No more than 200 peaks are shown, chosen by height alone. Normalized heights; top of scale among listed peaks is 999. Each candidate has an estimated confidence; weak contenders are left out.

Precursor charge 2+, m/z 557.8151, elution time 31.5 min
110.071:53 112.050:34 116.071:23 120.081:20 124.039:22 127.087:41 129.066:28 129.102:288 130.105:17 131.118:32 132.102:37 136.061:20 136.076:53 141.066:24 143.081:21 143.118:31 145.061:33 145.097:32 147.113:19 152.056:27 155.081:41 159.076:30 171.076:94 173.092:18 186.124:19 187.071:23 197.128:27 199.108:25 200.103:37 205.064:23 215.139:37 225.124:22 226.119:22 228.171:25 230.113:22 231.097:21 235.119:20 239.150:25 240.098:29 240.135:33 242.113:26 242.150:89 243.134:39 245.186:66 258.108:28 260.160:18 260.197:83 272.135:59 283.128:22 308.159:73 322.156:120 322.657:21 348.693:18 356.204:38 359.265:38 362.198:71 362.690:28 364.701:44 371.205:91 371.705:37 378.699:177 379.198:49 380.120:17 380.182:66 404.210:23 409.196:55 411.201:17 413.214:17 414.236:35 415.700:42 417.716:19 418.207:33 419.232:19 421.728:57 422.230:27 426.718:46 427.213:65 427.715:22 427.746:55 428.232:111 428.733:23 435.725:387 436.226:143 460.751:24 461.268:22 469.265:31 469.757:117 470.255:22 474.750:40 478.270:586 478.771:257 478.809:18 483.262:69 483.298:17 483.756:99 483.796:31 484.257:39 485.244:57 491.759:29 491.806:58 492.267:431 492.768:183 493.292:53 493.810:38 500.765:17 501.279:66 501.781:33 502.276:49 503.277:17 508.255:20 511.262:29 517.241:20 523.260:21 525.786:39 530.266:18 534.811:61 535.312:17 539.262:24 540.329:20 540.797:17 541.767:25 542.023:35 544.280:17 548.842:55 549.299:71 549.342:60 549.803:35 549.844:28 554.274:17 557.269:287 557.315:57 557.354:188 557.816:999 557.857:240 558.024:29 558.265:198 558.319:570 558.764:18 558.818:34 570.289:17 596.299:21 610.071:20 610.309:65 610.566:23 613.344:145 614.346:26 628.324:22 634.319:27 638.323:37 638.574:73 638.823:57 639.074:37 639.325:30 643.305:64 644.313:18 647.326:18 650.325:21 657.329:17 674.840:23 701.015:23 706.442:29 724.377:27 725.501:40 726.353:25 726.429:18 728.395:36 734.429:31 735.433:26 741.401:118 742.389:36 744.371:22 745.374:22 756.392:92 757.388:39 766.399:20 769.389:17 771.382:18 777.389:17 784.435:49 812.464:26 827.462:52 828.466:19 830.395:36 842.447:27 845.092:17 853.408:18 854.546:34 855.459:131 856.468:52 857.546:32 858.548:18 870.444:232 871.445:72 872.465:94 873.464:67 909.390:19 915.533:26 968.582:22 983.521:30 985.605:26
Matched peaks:
mz,ion
132.102,y1
245.186,y2
915.533,y7
200.103,b2
356.204,b3
485.244,b4
613.344,b5
741.401,b6
371.205,b6++
870.444,b7
435.725,b7++
983.521,b8
492.267,b8++
724.377,b6-NH3
362.198,b6-H2O++
362.690,b6-NH3++
426.718,b7-H2O++
427.213,b7-NH3++
483.262,b8-H2O++
483.756,b8-NH3++
842.447,a7
549.299,precursor-NH3++
557.816,precursor++
371.705,b6++ isotope
427.715,b7-NH3++ isotope
436.226,b7++ isotope
484.257,b8-NH3++ isotope
492.768,b8++ isotope
549.803,precursor-NH3++ isotope
614.346,b5 isotope
871.445,b7 isotope
ID: AQREKQEIL - very high
Calculated mass: 1113.6142 Da
Cleavages seen: 7 of 8
Measured neutral mass: 1113.616 Da

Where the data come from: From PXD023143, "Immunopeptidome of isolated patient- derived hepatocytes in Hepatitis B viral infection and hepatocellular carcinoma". The sample originates from Homo sapiens. Protease: none. These are HCD spectra acquired on Orbitrap Fusion Lumos.